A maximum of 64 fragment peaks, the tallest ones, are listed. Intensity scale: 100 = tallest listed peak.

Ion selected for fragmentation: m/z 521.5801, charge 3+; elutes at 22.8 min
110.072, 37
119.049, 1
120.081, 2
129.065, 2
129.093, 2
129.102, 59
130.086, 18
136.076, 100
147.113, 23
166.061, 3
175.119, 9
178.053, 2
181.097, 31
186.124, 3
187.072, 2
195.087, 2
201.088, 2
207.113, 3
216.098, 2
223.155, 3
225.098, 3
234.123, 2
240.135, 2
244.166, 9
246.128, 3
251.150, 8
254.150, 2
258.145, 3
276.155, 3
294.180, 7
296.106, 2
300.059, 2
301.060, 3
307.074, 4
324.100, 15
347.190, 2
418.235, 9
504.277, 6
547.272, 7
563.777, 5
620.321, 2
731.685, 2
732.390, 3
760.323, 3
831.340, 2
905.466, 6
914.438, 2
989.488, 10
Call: YC[Carbamidomethyl]LHGEAGKEAAEK, 99%
Formula: C66H103N19O23S
Calculated monoisotopic mass: 1561.7195 Da
Intensity explained: 75%
Bond coverage: 9 of 13
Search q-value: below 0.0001
Measured neutral mass: 1561.718 Da
Assignments: 110.072 (immonium H) | 129.065 (internal AG) | 129.102 (y1-H2O) | 130.086 (y1-NH3) | 136.076 (immonium Y) | 147.113 (y1) | 186.124 (internal GK) | 187.072 (internal GE) | 195.087 (internal HG) | 201.088 (internal EA) | 223.155 (internal LH-CO) | 251.150 (internal LH) | 258.145 (y2-H2O) | 276.155 (y2) | 296.106 (a2) | 324.100 (b2) | 347.190 (y3) | 418.235 (y4) | 547.272 (y5) | 563.777 (y11++) | 620.321 (y12++) | 732.390 (y7) | 831.340 (b7) | 989.488 (y10)

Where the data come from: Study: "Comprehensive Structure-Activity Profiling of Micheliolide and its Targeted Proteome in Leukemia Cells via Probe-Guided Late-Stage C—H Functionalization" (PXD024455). Source organism: Homo sapiens. Conditions of this sample: strain: M9-ENL1; material: cell lysate; extract: neutravidin pull-down with biotinylated micheliolide probe. The sample was digested using trypsin. Note that the data were acquired on Q Exactive Plus with HCD fragmentation.